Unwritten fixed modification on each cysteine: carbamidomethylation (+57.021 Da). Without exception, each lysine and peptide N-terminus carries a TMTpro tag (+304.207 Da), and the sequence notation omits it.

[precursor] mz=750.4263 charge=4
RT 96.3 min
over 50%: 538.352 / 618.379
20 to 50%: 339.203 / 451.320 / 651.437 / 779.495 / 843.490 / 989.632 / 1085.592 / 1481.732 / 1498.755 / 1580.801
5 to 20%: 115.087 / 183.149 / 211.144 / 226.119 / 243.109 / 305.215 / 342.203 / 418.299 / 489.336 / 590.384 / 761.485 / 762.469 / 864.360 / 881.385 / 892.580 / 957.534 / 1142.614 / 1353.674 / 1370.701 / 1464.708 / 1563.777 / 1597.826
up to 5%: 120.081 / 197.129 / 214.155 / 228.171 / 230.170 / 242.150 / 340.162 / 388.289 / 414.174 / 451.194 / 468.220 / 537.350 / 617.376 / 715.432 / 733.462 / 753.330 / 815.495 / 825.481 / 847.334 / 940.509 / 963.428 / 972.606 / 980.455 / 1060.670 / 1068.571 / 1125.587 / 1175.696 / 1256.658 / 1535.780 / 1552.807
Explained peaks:
451.32,y1 +K
538.35,y2 +S
651.44,y3 +L
779.50,y4 +Q
892.58,y5 +I
989.63,y6 +P
1060.67,y7 +A
1175.70,y8 +D
418.30,b1 +L
489.34,b2 +A
618.38,b3 +E
715.43,b4 +P
843.49,b5 +Q
957.53,b6 +N
1085.59,b7 +Q
1142.61,b8 +G
1256.66,b9 +N
1370.70,b10 +N
1498.76,b11 +Q
1597.83,b12 +V
761.49,y4-H2O
762.47,y4-NH3
972.61,y6-NH3
825.48,b5-H2O
940.51,b6-NH3
1068.57,b7-NH3
1125.59,b8-NH3
1353.67,b10-NH3
1481.73,b11-NH3
1580.80,b12-NH3
590.38,a3
815.50,a5
183.15,int(PI-CO)
211.14,int(PI)
214.16,int(IQ-CO)
226.12,int(PQ)
242.15,int(IQ)
243.11,int(QN)
339.20,int(PIQ)
340.16,int(PQN)
342.20,int(LLD)
414.17,int(NQGN)
468.22,int(PQNQ)
305.22,cleaved tag
Potential peptides:
  LAEPQNQGNNQVLLDAPIQLSK (confidence 0.99)
Modified residues: only the fixed ones
Intensity explained: 89%
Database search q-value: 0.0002
Source protein: ATP-binding cassette sub-family F member 3 (Abcf3, Q66H39)
Protein positions: 74-95
Protein's organism: Rattus norvegicus
Order taken from the database: none

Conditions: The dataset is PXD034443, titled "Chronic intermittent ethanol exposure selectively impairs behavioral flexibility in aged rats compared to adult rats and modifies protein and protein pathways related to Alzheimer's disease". Species: Rattus norvegicus. Sample details: material: hippocampus; time: young adult (8 weeks old at start); tmt mix: ethanol gavage and water gavage rats; fraction: 5. Digestion: trypsin. The instrument was Q Exactive HF.